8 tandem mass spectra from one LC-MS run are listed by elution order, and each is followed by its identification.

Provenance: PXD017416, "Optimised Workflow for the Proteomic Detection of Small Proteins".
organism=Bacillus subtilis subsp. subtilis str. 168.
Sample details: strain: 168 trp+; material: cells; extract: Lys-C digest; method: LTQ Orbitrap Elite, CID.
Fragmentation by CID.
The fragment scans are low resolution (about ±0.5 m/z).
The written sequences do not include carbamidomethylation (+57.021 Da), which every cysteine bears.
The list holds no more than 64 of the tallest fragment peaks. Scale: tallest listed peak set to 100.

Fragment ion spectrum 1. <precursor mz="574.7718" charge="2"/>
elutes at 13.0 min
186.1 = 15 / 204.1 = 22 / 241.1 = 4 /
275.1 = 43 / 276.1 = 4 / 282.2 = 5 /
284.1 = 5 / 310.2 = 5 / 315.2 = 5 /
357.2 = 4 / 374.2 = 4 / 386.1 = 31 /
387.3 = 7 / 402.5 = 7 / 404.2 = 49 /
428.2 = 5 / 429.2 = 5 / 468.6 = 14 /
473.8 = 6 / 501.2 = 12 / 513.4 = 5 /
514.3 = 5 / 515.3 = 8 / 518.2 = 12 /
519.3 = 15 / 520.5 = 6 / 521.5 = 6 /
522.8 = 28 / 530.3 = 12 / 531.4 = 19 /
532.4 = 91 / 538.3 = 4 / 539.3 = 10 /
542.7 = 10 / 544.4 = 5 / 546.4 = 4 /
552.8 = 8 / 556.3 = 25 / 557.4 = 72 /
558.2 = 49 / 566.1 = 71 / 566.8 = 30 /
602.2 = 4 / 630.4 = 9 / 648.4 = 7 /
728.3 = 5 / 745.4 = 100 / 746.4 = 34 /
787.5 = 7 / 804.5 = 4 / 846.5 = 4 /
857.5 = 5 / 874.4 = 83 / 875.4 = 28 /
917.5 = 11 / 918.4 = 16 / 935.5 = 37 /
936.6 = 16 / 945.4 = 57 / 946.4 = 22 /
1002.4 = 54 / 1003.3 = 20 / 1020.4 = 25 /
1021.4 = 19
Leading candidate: NVMREDEAGK
Reliability: firm, 99%
Peaks accounted for: {"186.1": "a2 or y2-H2O", "204.1": "y2", "275.1": "y3", "404.2": "y4", "468.6": "y8^2+", "501.2": "b4", "518.2": "y9^2+", "519.3": "y5", "566.1": "precursor-H2O^2+", "630.4": "b5", "648.4": "y6", "728.3": "b6-NH3", "745.4": "b6", "746.4": "b6 13C", "787.5": "y7-NH3", "804.5": "y7", "846.5": "a7", "874.4": "b7", "875.4": "b7 13C", "917.5": "y8-H2O or a8", "918.4": "y8-NH3", "935.5": "y8", "936.6": "y8 13C", "945.4": "b8", "946.4": "b8 13C", "1002.4": "b9", "1003.3": "b9 13C"}

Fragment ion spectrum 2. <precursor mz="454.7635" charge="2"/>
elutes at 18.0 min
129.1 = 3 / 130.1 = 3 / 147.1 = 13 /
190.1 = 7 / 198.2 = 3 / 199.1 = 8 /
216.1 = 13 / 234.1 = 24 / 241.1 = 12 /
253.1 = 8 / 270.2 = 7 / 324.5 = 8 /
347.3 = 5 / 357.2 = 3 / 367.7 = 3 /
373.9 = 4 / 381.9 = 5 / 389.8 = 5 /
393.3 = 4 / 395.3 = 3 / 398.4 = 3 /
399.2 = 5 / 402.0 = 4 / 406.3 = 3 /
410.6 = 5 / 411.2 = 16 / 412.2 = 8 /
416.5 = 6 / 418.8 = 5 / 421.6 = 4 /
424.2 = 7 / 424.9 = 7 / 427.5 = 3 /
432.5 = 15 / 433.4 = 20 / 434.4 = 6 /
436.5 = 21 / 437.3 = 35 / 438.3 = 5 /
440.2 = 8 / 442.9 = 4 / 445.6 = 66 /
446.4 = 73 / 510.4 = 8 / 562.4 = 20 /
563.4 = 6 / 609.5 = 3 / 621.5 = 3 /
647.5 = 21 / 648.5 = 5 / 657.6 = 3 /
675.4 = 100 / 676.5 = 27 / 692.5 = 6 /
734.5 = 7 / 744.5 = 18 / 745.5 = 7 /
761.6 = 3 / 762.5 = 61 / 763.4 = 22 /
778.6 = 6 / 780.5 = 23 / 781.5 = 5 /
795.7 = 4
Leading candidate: IREYISK
Reliability: firm, 99%
Peaks accounted for: {"147.1": "y1", "216.1": "y2-H2O", "234.1": "y2", "253.1": "b2-NH3", "270.2": "b2", "347.3": "y3", "399.2": "b3", "445.6": "precursor-H2O^2+", "510.4": "y4", "562.4": "b4", "563.4": "b4 13C", "675.4": "b5", "676.5": "b5 13C", "744.5": "b6-H2O", "762.5": "b6", "763.4": "b6 13C"}

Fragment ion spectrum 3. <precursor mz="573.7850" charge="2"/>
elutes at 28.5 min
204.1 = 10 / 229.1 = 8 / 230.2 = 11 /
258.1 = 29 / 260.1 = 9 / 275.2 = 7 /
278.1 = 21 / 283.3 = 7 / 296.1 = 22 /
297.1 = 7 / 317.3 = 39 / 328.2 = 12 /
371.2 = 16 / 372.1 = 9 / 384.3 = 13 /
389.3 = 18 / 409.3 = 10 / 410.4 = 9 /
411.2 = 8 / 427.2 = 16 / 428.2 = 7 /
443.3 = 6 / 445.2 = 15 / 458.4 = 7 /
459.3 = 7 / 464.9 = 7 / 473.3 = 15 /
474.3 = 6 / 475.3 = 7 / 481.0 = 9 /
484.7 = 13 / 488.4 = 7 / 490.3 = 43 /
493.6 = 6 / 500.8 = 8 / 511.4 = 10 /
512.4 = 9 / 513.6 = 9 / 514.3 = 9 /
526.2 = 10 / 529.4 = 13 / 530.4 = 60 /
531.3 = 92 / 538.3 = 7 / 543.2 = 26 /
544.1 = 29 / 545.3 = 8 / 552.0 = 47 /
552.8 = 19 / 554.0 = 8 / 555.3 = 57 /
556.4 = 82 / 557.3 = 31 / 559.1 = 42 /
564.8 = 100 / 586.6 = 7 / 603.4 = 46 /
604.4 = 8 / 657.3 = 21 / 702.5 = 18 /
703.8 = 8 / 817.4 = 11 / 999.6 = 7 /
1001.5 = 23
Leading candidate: ADEEVLTNQK
Reliability: firm, 99%
Peaks accounted for: {"275.2": "y2", "389.3": "y3", "427.2": "b4-H2O", "445.2": "b4", "473.3": "y4-NH3", "474.3": "y4-NH3 13C", "481.0": "y8^2+", "490.3": "y4", "538.3": "y9^2+", "544.1": "b5", "545.3": "b5 13C", "564.8": "precursor-H2O^2+", "603.4": "y5", "604.4": "y5 13C", "657.3": "b6", "702.5": "y6"}

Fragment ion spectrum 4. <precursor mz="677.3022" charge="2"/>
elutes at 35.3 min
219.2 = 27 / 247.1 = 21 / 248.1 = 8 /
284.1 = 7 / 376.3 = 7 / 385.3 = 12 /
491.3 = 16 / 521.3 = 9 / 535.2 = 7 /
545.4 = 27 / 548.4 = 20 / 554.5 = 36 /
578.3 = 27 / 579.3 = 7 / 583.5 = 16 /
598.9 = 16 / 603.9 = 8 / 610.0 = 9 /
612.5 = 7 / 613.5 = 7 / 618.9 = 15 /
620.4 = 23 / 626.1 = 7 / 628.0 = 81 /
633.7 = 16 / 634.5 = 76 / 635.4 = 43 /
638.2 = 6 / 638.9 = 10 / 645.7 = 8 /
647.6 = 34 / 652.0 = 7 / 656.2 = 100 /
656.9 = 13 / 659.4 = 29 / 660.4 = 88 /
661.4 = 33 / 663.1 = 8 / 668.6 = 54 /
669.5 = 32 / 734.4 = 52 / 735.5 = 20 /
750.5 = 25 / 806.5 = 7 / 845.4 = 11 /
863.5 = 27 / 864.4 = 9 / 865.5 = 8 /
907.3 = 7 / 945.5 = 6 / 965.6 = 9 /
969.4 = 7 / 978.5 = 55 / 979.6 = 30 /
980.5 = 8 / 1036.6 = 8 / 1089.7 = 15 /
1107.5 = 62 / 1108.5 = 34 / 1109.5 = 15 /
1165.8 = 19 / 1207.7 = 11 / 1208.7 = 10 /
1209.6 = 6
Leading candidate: VFEDEGEYTHK
Reliability: firm, 99%
Peaks accounted for: {"219.2": "a2", "247.1": "b2", "284.1": "y2", "376.3": "b3", "385.3": "y3", "491.3": "b4", "545.4": "y9-H2O^2+", "548.4": "y4", "554.5": "y9^2+", "618.9": "y10-H2O^2+", "620.4": "b5", "628.0": "y10^2+", "659.4": "y5-H2O or b6-H2O", "668.6": "precursor-H2O^2+", "734.4": "y6", "735.5": "y6 13C", "806.5": "b7", "863.5": "y7", "864.4": "y7 13C", "969.4": "b8", "978.5": "y8", "979.6": "y8 13C", "1107.5": "y9", "1108.5": "y9 13C"}

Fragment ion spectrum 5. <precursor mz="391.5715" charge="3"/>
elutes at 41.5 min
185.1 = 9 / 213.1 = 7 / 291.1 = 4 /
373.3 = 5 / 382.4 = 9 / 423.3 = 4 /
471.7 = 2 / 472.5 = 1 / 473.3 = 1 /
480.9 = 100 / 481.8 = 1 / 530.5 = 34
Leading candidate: IVDTLNRTLK
Reliability: good, 90%
Peaks accounted for: {"185.1": "a2", "213.1": "b2", "423.3": "y7^2+", "480.9": "y8^2+", "530.5": "y9^2+"}

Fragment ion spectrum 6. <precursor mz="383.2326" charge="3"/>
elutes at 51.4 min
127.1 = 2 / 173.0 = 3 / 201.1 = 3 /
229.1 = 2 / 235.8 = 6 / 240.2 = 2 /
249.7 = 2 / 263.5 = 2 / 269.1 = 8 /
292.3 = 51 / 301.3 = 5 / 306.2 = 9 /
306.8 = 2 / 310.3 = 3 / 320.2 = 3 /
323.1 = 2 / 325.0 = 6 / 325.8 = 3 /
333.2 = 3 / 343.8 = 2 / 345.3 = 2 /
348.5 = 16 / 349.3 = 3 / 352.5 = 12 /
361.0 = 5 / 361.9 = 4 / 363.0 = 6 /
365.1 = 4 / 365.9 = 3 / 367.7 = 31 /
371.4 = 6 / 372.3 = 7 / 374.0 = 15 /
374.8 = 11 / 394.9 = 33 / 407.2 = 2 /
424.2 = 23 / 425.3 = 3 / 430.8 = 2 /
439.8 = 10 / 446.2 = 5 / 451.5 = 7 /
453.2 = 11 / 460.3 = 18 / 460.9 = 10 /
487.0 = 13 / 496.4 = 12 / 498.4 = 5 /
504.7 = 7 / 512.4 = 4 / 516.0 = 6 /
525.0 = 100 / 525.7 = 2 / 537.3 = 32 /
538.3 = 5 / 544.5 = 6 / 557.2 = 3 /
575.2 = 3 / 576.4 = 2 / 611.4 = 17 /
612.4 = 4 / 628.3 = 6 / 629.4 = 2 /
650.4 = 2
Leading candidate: VERLLINYK
Reliability: firm, 99%
Peaks accounted for: {"201.1": "a2", "229.1": "b2", "292.3": "y2-H2O", "306.2": "b5^2+", "310.3": "y2", "424.2": "y3", "425.3": "y3 13C", "460.3": "y7^2+", "498.4": "b4", "525.0": "y8^2+", "537.3": "y4", "538.3": "y4 13C", "611.4": "b5", "612.4": "b5 13C", "650.4": "y5"}

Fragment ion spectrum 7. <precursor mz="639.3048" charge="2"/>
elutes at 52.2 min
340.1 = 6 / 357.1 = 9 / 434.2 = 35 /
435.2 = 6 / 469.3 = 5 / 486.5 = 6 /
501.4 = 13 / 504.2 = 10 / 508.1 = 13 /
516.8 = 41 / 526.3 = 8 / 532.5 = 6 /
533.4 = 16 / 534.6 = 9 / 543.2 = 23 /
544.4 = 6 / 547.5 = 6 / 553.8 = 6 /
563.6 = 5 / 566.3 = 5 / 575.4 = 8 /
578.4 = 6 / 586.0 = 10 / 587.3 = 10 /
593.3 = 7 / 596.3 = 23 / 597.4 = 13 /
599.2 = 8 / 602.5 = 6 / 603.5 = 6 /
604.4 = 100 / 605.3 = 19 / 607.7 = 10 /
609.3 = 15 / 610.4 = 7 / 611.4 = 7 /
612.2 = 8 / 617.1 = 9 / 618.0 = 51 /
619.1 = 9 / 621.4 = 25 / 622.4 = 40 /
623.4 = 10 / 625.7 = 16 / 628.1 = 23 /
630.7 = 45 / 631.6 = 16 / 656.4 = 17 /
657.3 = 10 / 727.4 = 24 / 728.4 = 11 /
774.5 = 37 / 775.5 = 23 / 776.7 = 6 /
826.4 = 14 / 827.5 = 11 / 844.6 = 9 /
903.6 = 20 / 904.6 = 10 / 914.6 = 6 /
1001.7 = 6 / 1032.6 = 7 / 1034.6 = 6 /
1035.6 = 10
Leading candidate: ENMEGIAVSAEK
Reliability: firm, 99%
Peaks accounted for: {"357.1": "b3-H2O", "434.2": "y4", "435.2": "y4 13C", "504.2": "b4", "533.4": "y5", "543.2": "b5-H2O", "604.4": "y6", "605.3": "y6 13C", "630.7": "precursor-H2O^2+", "656.4": "b6-H2O", "727.4": "b7-H2O", "728.4": "b7-H2O 13C", "774.5": "y8", "775.5": "y8 13C", "826.4": "b8-H2O", "844.6": "b8", "903.6": "y9", "904.6": "y9 13C", "914.6": "b9-NH3", "1034.6": "y10"}

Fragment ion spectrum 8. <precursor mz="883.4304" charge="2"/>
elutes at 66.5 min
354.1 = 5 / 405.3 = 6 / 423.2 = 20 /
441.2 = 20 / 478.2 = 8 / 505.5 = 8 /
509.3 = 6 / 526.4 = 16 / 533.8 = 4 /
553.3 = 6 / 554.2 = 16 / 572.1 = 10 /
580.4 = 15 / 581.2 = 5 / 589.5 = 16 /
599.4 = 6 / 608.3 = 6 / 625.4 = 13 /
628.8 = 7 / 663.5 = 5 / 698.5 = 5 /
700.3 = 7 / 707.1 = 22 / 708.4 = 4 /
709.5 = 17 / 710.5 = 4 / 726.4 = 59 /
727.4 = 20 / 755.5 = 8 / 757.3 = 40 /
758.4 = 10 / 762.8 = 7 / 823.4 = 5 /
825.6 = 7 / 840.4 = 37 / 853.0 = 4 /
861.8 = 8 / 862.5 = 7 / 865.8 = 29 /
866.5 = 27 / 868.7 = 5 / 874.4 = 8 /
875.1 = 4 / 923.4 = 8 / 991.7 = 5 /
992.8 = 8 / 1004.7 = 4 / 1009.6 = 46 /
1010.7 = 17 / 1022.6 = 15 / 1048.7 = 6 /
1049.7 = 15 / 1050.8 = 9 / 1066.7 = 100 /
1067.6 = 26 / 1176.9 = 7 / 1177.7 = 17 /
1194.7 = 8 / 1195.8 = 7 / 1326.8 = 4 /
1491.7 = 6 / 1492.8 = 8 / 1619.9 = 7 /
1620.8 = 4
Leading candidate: (-17.03)-QLESMQGPSVTVNHQK
Reliability: firm, 99%
Peaks accounted for: {"354.1": "b3", "423.2": "b4-H2O", "441.2": "b4", "505.5": "y9^2+", "509.3": "y4-NH3", "526.4": "y4", "533.8": "y10^2+", "554.2": "b5-H2O", "608.3": "y5-NH3", "625.4": "y5", "663.5": "y12^2+", "700.3": "b6", "707.1": "y13^2+", "708.4": "y6-H2O", "709.5": "y6-NH3", "710.5": "y6-NH3 13C", "726.4": "y6", "727.4": "y6 13C", "757.3": "b7", "758.4": "b7 13C", "825.6": "y7", "923.4": "b9-H2O", "991.7": "y9-H2O", "1009.6": "y9", "1010.7": "y9 13C", "1022.6": "b10-H2O", "1048.7": "y10-H2O", "1049.7": "y10-NH3", "1050.8": "y10-NH3 13C", "1066.7": "y10", "1067.6": "y10 13C", "1177.7": "y11-NH3", "1194.7": "y11", "1195.8": "y11 13C", "1491.7": "b14", "1619.9": "b15", "1620.8": "b15 13C"}